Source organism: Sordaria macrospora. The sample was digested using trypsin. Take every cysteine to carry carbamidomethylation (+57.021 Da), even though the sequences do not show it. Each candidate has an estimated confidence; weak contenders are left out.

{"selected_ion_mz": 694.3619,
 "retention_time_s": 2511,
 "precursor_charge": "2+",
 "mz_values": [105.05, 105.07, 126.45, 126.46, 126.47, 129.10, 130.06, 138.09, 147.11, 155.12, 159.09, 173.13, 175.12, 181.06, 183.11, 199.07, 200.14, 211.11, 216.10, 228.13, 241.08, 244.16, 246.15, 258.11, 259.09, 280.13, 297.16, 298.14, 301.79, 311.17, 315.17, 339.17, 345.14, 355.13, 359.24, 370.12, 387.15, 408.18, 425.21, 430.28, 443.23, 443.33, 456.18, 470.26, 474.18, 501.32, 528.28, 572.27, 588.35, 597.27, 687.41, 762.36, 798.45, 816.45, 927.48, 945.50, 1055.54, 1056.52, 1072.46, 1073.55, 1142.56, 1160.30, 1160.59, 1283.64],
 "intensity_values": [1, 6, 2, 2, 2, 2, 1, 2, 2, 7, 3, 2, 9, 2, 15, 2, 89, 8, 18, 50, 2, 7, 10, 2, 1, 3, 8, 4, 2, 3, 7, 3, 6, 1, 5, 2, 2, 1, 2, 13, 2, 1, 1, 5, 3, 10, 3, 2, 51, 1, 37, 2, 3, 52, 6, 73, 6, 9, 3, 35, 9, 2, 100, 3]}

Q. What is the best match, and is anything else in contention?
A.
1. NLSQEEVSAALAR, 99%

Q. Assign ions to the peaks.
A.
175.12 y1
200.14 a2
211.11 b2-NH3
216.10 int SQ
228.13 b2
241.08 int EE-H2O
246.15 y2
258.11 int QE
259.09 int EE
297.16 b3-H2O
298.14 b3-NH3
315.17 b3
345.14 int SQE
359.24 y3
387.15 int QEE
425.21 b4-H2O
430.28 y4
443.23 b4
474.18 int SQEE
501.32 y5
528.28 y10-H2O++
572.27 b5
588.35 y6
687.41 y7
798.45 y8-H2O
816.45 y8
927.48 y9-H2O
945.50 y9
1055.54 y10-H2O
1056.52 y10-NH3
1073.55 y10
1142.56 b11
1160.59 y11

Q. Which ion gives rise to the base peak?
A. m/z 1160.59 corresponds to y11, i.e. the last 11 residues (SQEEVSAALAR), charge 1+.

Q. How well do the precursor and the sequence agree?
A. Calculated m/z: 694.3624; error: -0.8 ppm.

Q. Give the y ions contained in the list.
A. y1, y2, y3, y4, y5, y6, y7, y8, y9, y10 and y11.